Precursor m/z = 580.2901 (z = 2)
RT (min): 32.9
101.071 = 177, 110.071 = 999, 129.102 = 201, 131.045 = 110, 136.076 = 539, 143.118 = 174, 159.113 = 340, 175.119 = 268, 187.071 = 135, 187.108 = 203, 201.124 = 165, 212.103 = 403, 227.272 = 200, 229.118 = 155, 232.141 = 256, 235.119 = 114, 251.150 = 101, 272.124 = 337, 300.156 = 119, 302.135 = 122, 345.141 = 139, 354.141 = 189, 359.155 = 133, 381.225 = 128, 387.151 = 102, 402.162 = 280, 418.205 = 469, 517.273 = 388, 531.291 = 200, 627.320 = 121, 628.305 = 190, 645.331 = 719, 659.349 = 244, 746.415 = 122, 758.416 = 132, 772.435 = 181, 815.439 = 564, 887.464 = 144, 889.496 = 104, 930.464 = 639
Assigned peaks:
mz,ion
175.119,y1+
232.141,y2+
418.205,y4+
517.273,y5+
645.331,y6+
758.416,y7+
815.439,y8+
930.464,y9+
131.045,b1+
345.141,b3+
402.162,b4+
627.320,y6-H2O+
628.305,y6-NH3+
212.103,b2-H2O+
187.071,GE internal
272.124,VDG internal
101.071,Imm-Q
Best match: (carb)-SVDGIQVGEGR (very likely, 90%)
Calculated mass: 1158.5629 Da | Bonds covered: 9 of 10 | Precursor neutral mass: 1158.566 Da | Residues whose order the peaks leave open: G8-E9

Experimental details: enzyme=trypsin. The spectra were recorded with HCD fragmentation.